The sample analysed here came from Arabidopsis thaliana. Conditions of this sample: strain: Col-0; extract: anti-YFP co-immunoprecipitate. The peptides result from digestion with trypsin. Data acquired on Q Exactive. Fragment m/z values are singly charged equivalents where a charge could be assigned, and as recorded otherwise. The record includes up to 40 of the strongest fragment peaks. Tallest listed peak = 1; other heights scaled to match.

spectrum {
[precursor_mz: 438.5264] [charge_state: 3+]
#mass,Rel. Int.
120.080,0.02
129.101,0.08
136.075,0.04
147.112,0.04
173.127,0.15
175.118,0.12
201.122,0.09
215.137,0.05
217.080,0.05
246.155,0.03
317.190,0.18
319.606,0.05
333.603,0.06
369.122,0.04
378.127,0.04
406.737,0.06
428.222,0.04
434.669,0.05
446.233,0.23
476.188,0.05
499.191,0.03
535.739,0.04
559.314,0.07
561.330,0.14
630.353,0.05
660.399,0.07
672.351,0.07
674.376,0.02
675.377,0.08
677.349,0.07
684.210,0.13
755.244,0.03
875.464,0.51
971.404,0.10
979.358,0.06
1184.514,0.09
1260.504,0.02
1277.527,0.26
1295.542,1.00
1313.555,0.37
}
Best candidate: ENVSSEALEAAR with a calcium ion in place of two protons (+37.947 Da); the site is not settled, probability 0.90
Fragment annotation:
m/z 175.12: y1
m/z 246.16: y2
m/z 317.19: y3
m/z 428.22: y4-H2O
m/z 446.23: y4
m/z 535.74: y10(2+)
m/z 559.31: y5
m/z 630.35: y6
m/z 684.21: b6
m/z 755.24: b7
m/z 971.40: y9
m/z 979.36: b9-H2O
m/z 1184.51: y11
m/z 1313.56: p